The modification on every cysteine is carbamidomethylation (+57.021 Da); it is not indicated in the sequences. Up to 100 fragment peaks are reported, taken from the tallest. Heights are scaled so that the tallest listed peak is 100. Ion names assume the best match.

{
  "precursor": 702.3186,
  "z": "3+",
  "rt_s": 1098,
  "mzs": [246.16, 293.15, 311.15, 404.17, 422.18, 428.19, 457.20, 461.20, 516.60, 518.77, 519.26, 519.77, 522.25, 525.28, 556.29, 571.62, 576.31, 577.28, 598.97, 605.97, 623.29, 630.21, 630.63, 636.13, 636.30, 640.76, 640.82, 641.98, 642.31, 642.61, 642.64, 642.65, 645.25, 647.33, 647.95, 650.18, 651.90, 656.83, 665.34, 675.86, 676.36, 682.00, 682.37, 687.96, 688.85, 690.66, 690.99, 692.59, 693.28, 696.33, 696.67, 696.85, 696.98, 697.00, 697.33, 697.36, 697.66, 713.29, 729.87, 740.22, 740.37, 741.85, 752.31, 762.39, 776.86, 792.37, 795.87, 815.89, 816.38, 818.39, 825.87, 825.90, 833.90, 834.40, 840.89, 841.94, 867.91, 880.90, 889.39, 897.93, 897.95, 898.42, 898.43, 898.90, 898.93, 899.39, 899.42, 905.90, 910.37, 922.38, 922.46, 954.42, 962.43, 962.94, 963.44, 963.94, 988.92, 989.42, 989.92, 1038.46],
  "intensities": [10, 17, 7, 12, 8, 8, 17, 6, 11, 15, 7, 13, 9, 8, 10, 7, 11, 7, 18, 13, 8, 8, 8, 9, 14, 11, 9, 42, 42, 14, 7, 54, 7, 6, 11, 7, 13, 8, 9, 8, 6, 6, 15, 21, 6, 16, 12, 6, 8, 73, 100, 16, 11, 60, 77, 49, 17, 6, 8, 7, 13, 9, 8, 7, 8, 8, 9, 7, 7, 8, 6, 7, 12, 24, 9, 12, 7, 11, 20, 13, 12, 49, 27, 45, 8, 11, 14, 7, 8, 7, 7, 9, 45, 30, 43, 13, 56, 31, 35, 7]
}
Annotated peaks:
311.15	y2 +EY
713.29	y5 +SWE
954.42	y7 +KI
656.83	y10++ +KDD
792.37	y12++ +RD
988.92	y15++ +DYD
522.25	b4
518.77	b8++
576.31	b9++ +D
697.33	b11++ +KI
740.37	b12++ +S
898.42	b14++ +WE
962.43	b15++ +E
642.31	b15+++
293.15	y2-H2O
422.18	y3-H2O
696.33	precursor-H2O+++
Leading candidate: KDYDRDKDDKISWEEY (almost certain, 99%)
Molecular formula: C92H133N23O34
Precursor mass error: -2.2 ppm
Intensity explained: 27%
Bonds covered: 9 of 15
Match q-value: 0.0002
Protein: Reticulocalbin-1 (RCN1, Q15293)
Neutral mass: 2103.934 Da
Stretches of unproven order: D2-D4, R5-D6, K7-D8, K10-I11, W13-E14

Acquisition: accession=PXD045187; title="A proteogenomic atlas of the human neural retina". The material is from Homo sapiens. The sample: material: neural retina; clinical group: healthy (no visual impairment). The enzyme used for digestion was chymotrypsin. For these measurements the instrument was timsTOF Pro 2. Low-resolution MS/MS; allow 0.5 m/z on fragment masses.